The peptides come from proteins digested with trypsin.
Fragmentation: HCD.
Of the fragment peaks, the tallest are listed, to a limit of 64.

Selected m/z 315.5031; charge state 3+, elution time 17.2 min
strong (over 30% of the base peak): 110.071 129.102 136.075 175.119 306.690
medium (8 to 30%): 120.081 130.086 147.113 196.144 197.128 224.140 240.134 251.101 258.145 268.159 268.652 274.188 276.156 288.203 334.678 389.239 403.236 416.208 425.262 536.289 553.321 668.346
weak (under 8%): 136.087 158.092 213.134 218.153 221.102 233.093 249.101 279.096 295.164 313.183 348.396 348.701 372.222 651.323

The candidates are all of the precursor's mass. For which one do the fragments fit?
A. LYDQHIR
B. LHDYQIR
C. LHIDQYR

A fits best.

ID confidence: 0.99
Fragment ions:
110.07,Imm-H
136.08,Imm-Y
158.09,y1-NH3
175.12,y1
213.13,y3^2
251.10,internal-YD-CO
268.65,y4-NH3^2
279.10,internal-YD
288.20,y2
334.68,y5^2
416.21,y6^2
425.26,y3
536.29,y4-NH3
553.32,y4
651.32,y5-NH3
668.35,y5